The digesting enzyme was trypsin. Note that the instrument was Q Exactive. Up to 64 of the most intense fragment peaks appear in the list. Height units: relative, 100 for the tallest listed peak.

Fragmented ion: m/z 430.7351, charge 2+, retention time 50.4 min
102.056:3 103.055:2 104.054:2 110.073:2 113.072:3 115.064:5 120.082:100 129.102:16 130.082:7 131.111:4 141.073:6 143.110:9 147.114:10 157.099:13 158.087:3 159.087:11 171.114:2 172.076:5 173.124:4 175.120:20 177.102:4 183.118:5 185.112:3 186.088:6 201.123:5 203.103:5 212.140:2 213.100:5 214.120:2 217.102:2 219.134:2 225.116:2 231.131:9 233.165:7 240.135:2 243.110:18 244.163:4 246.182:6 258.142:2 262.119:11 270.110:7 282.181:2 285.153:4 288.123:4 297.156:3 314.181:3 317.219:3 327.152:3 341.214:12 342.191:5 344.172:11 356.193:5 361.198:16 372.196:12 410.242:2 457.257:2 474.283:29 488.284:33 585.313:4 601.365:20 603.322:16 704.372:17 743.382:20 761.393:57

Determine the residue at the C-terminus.
Arginine (R)

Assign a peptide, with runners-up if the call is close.
VGTEIWR (prob. 99%)

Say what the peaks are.
175.120,y1
361.198,y2
474.283,y3
603.322,y4
704.372,y5
761.393,y6
157.099,b2
258.142,b3
344.172,y2-17
457.257,y3-17
585.313,y4-18
743.382,y6-18
372.196,y6-18(2+)
240.135,b3-18
129.102,a2
102.056,immonium E

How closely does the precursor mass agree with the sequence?
The mass error is +0.5 ppm, as the calculated m/z is 430.7349.